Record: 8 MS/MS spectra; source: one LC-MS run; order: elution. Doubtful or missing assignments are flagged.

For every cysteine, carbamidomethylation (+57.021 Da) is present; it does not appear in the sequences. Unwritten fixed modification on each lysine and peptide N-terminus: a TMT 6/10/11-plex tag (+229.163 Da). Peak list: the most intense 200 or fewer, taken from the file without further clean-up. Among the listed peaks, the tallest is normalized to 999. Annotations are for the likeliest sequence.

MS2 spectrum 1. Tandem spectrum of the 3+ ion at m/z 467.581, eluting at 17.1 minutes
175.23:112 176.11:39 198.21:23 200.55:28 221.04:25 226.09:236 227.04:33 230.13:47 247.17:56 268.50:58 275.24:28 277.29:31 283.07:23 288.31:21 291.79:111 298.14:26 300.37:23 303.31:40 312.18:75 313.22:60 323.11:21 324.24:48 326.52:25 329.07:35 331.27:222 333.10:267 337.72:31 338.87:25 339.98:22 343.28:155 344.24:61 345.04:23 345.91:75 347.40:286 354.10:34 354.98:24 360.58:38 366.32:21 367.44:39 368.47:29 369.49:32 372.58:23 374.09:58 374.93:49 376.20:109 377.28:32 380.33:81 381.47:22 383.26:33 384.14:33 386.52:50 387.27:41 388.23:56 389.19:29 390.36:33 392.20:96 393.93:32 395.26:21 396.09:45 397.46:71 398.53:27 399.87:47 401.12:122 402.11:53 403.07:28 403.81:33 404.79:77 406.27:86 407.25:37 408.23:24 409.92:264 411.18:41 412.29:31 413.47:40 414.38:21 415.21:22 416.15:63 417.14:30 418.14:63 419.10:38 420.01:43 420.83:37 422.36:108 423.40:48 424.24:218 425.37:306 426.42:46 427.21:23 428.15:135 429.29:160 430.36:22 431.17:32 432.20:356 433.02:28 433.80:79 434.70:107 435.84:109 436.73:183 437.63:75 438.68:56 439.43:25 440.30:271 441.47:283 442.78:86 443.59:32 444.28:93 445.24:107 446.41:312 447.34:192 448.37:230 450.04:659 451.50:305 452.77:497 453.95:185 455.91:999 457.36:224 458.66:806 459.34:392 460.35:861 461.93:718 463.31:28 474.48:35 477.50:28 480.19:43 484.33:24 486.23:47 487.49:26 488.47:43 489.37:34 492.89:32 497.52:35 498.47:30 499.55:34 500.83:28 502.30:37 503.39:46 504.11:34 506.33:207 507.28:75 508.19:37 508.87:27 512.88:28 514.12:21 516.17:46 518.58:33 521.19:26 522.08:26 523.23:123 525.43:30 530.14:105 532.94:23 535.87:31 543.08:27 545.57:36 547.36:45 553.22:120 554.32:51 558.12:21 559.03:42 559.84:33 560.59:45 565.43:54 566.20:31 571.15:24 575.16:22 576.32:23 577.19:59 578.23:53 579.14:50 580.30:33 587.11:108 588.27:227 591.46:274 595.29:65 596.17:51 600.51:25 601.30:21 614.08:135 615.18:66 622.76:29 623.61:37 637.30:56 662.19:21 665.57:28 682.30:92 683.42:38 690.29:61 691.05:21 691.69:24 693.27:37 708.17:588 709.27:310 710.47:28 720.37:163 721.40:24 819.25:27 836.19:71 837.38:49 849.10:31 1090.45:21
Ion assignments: none
Peptide: unidentified

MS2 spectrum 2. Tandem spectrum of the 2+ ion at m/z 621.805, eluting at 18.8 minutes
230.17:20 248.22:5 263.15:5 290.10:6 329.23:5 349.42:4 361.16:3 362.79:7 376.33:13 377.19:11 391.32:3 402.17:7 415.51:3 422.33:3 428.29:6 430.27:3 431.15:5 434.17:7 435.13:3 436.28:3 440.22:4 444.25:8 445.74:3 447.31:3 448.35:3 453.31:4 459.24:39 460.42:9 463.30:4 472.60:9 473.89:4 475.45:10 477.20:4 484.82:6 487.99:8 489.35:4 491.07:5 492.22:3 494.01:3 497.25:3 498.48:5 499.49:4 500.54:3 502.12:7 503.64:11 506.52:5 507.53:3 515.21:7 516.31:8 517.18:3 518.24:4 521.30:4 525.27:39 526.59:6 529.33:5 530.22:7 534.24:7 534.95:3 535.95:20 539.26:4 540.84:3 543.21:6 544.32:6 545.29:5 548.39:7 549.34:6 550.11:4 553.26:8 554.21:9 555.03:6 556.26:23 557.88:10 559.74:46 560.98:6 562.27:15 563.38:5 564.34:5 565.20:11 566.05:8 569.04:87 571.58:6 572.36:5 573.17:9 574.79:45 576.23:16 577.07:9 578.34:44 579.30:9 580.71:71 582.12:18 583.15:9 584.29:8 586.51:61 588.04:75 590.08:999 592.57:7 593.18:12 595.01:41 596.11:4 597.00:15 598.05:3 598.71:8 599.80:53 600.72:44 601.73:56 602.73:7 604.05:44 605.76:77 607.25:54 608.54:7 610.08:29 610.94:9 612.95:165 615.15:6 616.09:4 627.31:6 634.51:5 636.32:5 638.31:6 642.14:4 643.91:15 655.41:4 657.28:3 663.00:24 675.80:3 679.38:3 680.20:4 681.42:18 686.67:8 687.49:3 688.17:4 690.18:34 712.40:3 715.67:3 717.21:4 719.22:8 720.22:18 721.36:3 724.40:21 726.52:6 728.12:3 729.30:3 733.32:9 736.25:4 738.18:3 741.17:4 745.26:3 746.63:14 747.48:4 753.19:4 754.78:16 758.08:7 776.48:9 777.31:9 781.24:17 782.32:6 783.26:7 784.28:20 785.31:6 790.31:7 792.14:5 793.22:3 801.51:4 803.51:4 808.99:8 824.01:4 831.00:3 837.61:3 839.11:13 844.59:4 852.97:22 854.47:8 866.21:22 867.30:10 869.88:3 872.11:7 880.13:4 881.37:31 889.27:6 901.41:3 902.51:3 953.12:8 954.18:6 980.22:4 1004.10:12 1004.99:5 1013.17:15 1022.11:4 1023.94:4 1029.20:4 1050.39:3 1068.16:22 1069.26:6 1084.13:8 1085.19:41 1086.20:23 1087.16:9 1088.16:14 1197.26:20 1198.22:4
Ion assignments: none
Peptide: no reliable match

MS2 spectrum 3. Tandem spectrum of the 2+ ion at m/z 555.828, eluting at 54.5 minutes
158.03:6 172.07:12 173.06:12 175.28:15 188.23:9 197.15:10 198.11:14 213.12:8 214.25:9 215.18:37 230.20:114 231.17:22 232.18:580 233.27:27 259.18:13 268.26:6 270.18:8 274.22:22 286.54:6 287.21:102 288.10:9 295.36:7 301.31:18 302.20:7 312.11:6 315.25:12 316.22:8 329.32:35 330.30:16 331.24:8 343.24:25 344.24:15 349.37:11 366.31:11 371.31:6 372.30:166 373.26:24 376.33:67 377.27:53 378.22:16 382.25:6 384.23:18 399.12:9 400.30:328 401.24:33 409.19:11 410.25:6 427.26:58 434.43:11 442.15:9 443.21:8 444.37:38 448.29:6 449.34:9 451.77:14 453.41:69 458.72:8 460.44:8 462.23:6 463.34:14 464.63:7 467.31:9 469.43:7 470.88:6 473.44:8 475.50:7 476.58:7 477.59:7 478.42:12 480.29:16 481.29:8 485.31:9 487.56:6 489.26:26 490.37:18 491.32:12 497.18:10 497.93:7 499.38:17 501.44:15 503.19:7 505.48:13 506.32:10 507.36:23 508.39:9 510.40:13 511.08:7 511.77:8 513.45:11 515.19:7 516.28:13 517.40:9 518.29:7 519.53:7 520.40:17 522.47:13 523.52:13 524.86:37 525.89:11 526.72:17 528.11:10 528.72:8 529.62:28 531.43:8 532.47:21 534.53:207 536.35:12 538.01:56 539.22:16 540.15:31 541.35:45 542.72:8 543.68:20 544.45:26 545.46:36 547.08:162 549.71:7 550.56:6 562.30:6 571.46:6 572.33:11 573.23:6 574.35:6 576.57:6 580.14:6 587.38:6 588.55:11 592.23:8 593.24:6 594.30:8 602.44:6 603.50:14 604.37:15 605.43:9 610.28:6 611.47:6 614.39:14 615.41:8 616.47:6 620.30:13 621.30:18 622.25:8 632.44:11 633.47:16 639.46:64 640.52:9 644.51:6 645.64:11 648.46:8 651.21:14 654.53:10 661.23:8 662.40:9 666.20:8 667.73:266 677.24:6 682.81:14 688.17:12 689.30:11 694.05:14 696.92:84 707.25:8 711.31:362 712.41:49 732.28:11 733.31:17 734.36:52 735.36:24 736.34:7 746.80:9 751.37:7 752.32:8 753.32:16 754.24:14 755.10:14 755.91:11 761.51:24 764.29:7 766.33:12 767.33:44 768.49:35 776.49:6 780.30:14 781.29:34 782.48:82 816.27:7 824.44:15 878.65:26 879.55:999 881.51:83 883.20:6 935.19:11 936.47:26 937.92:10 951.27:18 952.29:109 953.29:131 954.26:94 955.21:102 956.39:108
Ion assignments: y2-17 = 215.18, y2 = 232.18, b1 = 287.21, a2 = 372.30, b2 = 400.30, b2 iso1 = 401.24, y4-17 = 427.26, y4 = 444.37, p-18(2+) = 547.08, a5 = 639.46, y7 = 711.31, y7 iso1 = 712.41, b7 = 879.55, b8 = 936.47
Peptide: GIPGLPDGR, 65%

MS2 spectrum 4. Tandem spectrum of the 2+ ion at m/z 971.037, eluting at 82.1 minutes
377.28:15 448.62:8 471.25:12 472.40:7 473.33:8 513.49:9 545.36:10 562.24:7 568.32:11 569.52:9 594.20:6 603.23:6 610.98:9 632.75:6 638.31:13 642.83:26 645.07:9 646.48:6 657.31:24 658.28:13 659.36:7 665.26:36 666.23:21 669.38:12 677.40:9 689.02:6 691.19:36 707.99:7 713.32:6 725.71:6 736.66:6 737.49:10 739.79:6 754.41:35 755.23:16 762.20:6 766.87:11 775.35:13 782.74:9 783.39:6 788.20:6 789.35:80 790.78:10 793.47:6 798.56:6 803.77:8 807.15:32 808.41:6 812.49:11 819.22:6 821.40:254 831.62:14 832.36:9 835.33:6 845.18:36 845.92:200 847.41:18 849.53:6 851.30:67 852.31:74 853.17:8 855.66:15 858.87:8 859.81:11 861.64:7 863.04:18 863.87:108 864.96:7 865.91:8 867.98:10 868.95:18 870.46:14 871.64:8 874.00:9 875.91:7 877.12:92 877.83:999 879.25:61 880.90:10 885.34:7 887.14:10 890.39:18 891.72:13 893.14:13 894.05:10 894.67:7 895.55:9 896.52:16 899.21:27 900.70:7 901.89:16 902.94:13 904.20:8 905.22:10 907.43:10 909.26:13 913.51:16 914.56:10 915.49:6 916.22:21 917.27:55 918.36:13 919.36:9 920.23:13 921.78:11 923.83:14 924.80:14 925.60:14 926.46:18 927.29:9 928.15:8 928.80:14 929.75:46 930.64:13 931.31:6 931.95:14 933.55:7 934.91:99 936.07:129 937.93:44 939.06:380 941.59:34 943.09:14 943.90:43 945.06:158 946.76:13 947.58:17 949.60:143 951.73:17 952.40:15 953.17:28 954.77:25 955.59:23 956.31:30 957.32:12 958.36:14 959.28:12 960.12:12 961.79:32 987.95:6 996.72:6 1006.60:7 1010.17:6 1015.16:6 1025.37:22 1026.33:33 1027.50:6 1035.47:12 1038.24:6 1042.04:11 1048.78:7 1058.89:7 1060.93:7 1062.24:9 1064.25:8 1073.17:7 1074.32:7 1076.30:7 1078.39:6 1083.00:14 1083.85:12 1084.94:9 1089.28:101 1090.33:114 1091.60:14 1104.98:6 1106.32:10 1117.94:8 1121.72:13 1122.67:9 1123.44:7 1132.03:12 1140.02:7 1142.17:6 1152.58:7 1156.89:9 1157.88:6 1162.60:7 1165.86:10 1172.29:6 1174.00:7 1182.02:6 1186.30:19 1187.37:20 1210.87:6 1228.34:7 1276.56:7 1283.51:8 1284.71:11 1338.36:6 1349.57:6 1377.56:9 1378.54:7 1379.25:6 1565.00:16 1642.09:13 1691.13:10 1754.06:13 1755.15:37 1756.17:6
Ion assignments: none
Peptide: not identified

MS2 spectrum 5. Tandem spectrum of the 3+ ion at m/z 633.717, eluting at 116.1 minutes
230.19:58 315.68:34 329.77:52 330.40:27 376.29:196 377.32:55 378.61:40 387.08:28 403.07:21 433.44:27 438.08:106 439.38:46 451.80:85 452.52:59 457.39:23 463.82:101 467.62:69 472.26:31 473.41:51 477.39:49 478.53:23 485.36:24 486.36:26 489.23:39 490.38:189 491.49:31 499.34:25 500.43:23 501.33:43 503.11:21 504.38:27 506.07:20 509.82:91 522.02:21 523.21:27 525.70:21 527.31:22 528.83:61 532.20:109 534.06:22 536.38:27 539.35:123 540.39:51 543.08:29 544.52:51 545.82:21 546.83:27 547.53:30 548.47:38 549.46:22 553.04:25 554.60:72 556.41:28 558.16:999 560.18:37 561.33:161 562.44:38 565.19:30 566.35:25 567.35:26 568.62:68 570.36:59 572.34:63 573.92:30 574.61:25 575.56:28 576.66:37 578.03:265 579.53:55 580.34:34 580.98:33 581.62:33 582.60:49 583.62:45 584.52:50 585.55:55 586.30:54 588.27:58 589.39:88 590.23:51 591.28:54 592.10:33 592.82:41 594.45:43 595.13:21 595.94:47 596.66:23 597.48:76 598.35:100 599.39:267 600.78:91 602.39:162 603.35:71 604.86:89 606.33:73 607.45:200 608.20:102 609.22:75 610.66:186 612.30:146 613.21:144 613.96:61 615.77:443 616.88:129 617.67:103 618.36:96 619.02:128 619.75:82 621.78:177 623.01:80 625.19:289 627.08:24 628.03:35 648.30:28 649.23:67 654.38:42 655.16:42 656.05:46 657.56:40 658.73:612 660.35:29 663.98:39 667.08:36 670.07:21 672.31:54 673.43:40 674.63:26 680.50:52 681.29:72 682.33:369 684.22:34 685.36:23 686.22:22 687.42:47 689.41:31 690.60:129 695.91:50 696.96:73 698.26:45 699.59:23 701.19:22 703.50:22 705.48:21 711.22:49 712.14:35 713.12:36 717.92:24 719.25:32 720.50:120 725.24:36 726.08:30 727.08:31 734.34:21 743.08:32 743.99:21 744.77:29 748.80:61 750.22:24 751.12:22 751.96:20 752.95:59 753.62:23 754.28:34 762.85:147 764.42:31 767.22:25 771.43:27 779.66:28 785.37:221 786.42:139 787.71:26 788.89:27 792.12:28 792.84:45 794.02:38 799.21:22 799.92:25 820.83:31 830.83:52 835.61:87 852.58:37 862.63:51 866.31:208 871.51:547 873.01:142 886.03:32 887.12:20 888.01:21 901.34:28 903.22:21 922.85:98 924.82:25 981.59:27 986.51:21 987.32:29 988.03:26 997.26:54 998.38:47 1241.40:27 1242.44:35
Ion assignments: none
Peptide: unassigned

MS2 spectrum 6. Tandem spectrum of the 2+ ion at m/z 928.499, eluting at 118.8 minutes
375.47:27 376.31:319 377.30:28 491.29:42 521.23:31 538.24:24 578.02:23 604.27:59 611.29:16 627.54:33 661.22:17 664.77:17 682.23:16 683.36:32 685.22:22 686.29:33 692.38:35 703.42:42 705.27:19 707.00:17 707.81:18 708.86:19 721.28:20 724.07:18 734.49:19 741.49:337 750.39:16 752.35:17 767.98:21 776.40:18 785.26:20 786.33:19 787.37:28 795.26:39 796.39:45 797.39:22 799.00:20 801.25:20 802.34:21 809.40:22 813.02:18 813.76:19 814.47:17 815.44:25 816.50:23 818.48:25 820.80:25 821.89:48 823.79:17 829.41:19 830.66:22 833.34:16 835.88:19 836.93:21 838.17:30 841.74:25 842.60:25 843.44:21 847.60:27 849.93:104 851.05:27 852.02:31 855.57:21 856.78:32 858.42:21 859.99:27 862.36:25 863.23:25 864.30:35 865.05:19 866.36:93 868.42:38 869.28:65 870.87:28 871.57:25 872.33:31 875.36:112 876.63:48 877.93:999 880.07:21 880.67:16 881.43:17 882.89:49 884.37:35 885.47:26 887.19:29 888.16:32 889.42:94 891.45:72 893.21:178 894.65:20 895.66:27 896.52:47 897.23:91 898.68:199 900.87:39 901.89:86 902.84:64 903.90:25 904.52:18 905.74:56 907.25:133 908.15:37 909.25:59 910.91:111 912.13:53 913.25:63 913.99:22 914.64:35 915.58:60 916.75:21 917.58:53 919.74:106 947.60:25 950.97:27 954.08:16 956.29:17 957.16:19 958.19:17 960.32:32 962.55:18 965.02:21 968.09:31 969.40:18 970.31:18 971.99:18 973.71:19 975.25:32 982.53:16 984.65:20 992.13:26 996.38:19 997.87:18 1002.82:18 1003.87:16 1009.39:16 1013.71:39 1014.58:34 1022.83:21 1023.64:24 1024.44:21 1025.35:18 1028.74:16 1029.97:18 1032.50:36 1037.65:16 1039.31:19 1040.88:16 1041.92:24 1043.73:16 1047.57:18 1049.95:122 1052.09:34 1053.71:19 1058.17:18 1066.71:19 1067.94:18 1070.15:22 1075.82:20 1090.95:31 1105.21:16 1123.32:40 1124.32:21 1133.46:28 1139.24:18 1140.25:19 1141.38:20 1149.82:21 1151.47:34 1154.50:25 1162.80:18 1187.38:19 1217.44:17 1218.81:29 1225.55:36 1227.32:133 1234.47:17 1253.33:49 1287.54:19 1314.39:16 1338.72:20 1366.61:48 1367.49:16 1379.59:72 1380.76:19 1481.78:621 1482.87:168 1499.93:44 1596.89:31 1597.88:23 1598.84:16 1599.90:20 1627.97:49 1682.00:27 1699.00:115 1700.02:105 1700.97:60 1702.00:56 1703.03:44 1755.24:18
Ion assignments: none
Peptide: none found

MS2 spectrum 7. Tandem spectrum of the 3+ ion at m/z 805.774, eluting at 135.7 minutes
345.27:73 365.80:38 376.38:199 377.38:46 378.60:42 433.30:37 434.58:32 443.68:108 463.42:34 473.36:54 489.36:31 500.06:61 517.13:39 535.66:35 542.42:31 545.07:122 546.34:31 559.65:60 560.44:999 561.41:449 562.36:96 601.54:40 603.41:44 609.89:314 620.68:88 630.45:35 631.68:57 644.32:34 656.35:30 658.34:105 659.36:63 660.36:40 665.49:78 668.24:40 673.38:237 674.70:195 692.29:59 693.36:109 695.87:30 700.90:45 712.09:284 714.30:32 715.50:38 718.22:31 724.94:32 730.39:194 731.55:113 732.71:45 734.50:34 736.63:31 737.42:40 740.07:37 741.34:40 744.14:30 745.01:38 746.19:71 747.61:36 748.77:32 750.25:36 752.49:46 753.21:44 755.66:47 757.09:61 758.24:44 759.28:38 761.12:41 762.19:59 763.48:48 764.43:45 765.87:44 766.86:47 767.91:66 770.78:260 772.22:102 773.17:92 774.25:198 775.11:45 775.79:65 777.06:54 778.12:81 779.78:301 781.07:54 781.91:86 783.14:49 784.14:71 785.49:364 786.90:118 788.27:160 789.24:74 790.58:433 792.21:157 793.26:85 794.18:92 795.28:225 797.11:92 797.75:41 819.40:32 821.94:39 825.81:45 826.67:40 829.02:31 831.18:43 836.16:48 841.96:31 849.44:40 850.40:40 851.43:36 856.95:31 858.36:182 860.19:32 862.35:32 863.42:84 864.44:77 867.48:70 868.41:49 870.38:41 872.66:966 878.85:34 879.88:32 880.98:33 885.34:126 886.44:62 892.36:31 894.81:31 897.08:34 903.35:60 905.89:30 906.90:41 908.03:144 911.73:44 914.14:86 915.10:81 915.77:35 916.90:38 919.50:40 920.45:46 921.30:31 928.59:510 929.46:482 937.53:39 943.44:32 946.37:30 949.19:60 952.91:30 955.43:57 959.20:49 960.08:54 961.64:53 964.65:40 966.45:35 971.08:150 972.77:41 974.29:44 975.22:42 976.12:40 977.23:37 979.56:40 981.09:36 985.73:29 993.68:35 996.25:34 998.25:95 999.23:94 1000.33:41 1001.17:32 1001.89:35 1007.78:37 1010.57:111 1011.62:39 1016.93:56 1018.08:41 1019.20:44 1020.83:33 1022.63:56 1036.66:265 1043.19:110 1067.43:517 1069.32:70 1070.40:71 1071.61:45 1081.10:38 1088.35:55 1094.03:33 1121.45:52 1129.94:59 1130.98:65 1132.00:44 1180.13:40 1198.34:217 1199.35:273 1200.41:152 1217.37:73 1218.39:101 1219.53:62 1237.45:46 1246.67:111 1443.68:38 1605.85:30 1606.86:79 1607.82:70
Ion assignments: none
Peptide: not identified

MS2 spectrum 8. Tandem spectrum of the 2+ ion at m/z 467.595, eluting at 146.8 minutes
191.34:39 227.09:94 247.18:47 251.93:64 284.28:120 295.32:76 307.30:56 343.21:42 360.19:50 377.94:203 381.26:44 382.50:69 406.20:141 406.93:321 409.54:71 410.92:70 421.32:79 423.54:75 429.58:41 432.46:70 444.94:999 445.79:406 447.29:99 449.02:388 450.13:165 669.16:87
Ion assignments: none
Peptide: unassigned

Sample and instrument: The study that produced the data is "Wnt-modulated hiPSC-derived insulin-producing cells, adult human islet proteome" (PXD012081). Taxon: Homo sapiens. The sample: run type: fraction series; material: hiPSC-derived pancreatic endocrine cells and adult pancreatic islets (mixed in TMT pool); extract: basic pH reversed-phase peptide fraction. Enzymatic digestion was performed using trypsin. Instrument: Orbitrap Fusion (fragmentation by CID). Fragment masses are of low resolution, good to about 0.5 m/z.